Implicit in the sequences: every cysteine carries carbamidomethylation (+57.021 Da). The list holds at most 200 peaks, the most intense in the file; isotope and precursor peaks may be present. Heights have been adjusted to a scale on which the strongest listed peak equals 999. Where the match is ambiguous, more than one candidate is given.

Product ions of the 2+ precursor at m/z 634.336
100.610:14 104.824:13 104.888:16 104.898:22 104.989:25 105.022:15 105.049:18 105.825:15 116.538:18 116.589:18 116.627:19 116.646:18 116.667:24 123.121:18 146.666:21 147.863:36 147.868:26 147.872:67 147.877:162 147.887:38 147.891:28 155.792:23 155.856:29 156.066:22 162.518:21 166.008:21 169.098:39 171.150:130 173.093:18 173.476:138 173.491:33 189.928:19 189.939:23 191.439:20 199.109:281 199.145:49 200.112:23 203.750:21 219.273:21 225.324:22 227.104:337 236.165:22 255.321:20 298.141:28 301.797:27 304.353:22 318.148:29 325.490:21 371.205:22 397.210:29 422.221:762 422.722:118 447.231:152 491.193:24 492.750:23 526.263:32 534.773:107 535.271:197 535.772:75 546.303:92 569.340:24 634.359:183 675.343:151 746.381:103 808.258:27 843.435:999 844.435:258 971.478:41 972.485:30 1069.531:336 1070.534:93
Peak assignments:
447.231  y4
546.303  y5
675.343  y6
746.381  y7
843.435  y8
422.221  y8++
1069.531  y10
535.271  y10++
199.145  b2
526.263  y10-H2O++
171.150  a2
169.098  internal PA
199.109  internal PE-CO
227.104  internal PE
298.141  internal EPA
397.210  internal PAEV
200.112  internal PE-CO iso1
422.722  y8++ iso1
535.772  y10++ iso1
844.435  y8 iso1
1070.534  y10 iso1
Best candidate: VVPEPAEVSQGR (99%)
PTMs: none | Cleavages seen: 6 of 11 | Residues whose order the peaks leave open: P3-E4, S9-R12

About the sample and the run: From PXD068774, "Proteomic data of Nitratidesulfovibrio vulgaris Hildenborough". This one is from Nitratidesulfovibrio vulgaris str. Hildenborough. The study examines how the sulfonamide antibiotic sulfamethoxazole (SMX) affects the physiology and proteome of the sulfate-reducing bacterium Nitratidesulfovibrio vulgaris Hildenborough, which transforms SMX anaerobically. Triplicate cultures grown on hydrogen plus acetate with sulfate, with or without 100 µM SMX, and SMX cultures grown with lactate and sulfate were harvested in stationary phase for label-free shotgun proteomics. Conditions of this sample: strain: Hildenborough DSM 644; material: whole cell pellet; treatment: no sulfamethoxazole; dose: 0 µM; medium: hydrogen, acetate, sulfate; time: day 31, late stationary phase; extract: tryptic digest of crude extract. The digestion used trypsin. Note that the data were acquired on Orbitrap Fusion with HCD fragmentation.